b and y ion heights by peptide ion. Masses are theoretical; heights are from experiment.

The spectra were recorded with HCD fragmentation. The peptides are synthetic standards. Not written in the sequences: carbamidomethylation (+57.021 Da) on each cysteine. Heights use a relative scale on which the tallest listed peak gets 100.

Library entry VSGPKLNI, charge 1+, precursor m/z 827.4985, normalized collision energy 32
{469.277, 49} [b5] {487.324, 10} [y4] {582.361, 100} [b6] {584.377, 47} [y5] {641.398, 43} [y6] {696.404, 40} [b7] {728.430, 22} [y7]

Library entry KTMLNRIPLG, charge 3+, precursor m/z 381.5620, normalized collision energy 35
{181.099, 1} [b3(2+)] {189.123, 4} [y2] {230.150, 3} [b2] {286.176, 4} [y3] {361.190, 7} [b3] {372.713, 100} [b6(2+)] {429.255, 31} [b7(2+)] {474.274, 1} [b4]
{477.781, 3} [b8(2+)] {555.361, 1} [y5] {588.317, 4} [b5] {669.404, 2} [y6] {744.419, 7} [b6] {857.503, 1} [b7]

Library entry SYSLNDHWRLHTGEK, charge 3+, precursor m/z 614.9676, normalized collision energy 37
{147.113, 77} [y1] {251.103, 51} [b2] {333.177, 54} [y3] {338.135, 16} [b3] {434.225, 61} [y4] {582.307, 80} [y9(2+)] {696.842, 68} [y11(2+)] {753.384, 19} [y12(2+)]
{796.900, 100} [y13(2+)] {1026.548, 49} [y8]

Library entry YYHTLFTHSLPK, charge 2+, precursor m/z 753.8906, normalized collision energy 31
{147.113, 10} [y1] {244.166, 100} [y2] {327.134, 3} [b2] {357.250, 9} [y3] {413.200, 1} [b6(2+)] {444.282, 9} [y4] {464.193, 40} [b3] {522.298, 1} [y9(2+)]
{532.253, 5} [b8(2+)] {565.241, 12} [b4] {575.769, 13} [b9(2+)] {581.341, 7} [y5] {590.827, 47} [y10(2+)] {632.311, 3} [b10(2+)] {672.359, 8} [y11(2+)] {678.325, 8} [b5]
{680.838, 1} [b11(2+)] {682.388, 13} [y6] {825.393, 6} [b6] {829.457, 20} [y7] {926.441, 5} [b7] {942.541, 21} [y8] {1043.588, 35} [y9] {1063.500, 5} [b8]
{1150.532, 8} [b9] {1180.647, 11} [y10] {1263.616, 9} [b10]

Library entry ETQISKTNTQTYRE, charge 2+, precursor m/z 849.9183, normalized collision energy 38
{231.098, 5} [b2] {304.162, 8} [y2] {359.156, 32} [b3] {467.225, 11} [y3] {472.240, 4} [b4] {559.272, 1} [b5] {568.273, 15} [y4] {570.786, 6} [y9(2+)]
{614.302, 7} [y10(2+)] {670.844, 3} [y11(2+)] {696.331, 12} [y5] {734.873, 1} [y12(2+)] {776.392, 2} [b13(2+)] {785.397, 3} [y13(2+)] {788.415, 1} [b7] {797.379, 19} [y6]
{911.422, 33} [y7] {1012.469, 79} [y8] {1140.564, 34} [y9] {1227.596, 100} [y10] {1340.680, 28} [y11] {1468.739, 4} [y12]

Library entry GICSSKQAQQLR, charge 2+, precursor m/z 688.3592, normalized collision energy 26
{171.113, 5} [b2] {175.119, 12} [y1] {288.203, 4} [y2] {331.143, 12} [b3] {416.262, 4} [y3] {523.291, 7} [y9(2+)] {544.320, 6} [y4] {603.306, 100} [y10(2+)]
{615.357, 22} [y5] {743.416, 42} [y6] {761.361, 6} [b7] {832.398, 6} [b8] {871.511, 13} [y7] {958.543, 15} [y8] {960.457, 5} [b9] {1045.575, 31} [y9]
{1205.606, 14} [y10]

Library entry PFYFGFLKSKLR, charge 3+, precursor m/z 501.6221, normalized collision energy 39
{175.119, 53} [y1] {245.128, 37} [b2] {252.169, 2} [y4(2+)] {288.203, 13} [y2] {316.216, 8} [y5(2+)] {372.758, 12} [y6(2+)] {408.192, 11} [b3] {416.298, 15} [y3]
{446.292, 12} [y7(2+)] {474.803, 39} [y8(2+)] {503.330, 100} [y4] {548.337, 53} [y9(2+)] {555.260, 1} [b4] {612.282, 3} [b5] {629.869, 29} [y10(2+)] {631.425, 79} [y5]
{703.403, 12} [y11(2+)] {744.509, 44} [y6] {759.350, 2} [b6] {891.577, 15} [y7] {948.599, 66} [y8] {1095.667, 35} [y9] {1258.731, 2} [y10]

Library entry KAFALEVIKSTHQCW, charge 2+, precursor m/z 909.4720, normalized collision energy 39
{200.139, 58} [b2] {205.097, 100} [y1] {347.208, 74} [b3] {365.128, 76} [y2] {418.245, 83} [b4] {493.186, 18} [y3] {531.329, 55} [b5] {630.245, 95} [y4]
{660.372, 53} [b6] {731.293, 34} [y5] {759.440, 44} [b7] {818.325, 61} [y6] {872.524, 11} [b8] {946.420, 52} [y7] {1059.504, 37} [y8] {1158.572, 14} [y9]
{1287.615, 15} [y10]

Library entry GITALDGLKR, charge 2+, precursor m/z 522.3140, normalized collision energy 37
{171.113, 48} [b2] {175.119, 39} [y1] {272.160, 26} [b3] {294.677, 4} [y5(2+)] {303.214, 6} [y2] {343.198, 10} [b4] {351.219, 22} [y6(2+)] {386.737, 18} [y7(2+)]
{416.298, 3} [y3] {437.261, 26} [y8(2+)] {473.319, 100} [y4] {493.803, 1} [y9(2+)] {571.309, 8} [b6] {588.346, 93} [y5] {701.430, 91} [y6] {772.468, 63} [y7]
{873.515, 97} [y8]

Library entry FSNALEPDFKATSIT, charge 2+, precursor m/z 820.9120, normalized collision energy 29
{120.066, 7} [y1] {233.150, 10} [y2] {235.108, 13} [b2] {349.151, 32} [b3] {420.188, 47} [b4] {490.258, 5} [y9(2+)] {533.272, 17} [b5] {610.801, 3} [b11(2+)]
{620.361, 15} [y6] {661.325, 5} [b12(2+)] {662.314, 25} [b6] {747.378, 26} [y14(2+)] {761.383, 5} [b14(2+)] {767.430, 22} [y7] {874.394, 3} [b8] {882.457, 4} [y8]
{979.509, 100} [y9] {1021.463, 4} [b9] {1108.552, 31} [y10] {1220.595, 3} [b11] {1221.636, 21} [y11] {1292.673, 9} [y12] {1321.642, 5} [b12] {1406.716, 3} [y13]
{1408.674, 6} [b13]

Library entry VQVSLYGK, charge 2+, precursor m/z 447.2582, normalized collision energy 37
{147.113, 23} [y1] {204.134, 83} [y2] {228.134, 59} [b2] {327.203, 1} [b3] {367.198, 100} [y3] {480.282, 21} [y4] {567.314, 45} [y5] {666.382, 33} [y6]
{794.441, 6} [y7]

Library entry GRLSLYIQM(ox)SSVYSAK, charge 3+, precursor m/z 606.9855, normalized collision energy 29
{147.113, 10} [y1] {214.130, 1} [b2] {218.150, 4} [y2] {305.182, 12} [y3] {327.214, 1} [b3] {345.700, 5} [b6(2+)] {402.242, 6} [b7(2+)] {414.246, 2} [b4]
{444.710, 3} [y8(2+)] {466.272, 3} [b8(2+)] {468.245, 18} [y4] {508.740, 7} [y9(2+)] {527.330, 20} [b5] {539.789, 8} [b9(2+)] {565.282, 3} [y10(2+)] {567.314, 8} [y5]
{583.305, 2} [b10(2+)] {646.813, 1} [y11(2+)] {654.346, 16} [y6] {676.356, 1} [b12(2+)] {690.393, 100} [b6] {741.378, 36} [y7] {801.403, 2} [b14(2+)] {803.477, 34} [b7]
{888.413, 28} [y8] {931.536, 9} [b8] {1016.472, 13} [y9] {1078.571, 1} [b9] {1129.556, 2} [y10]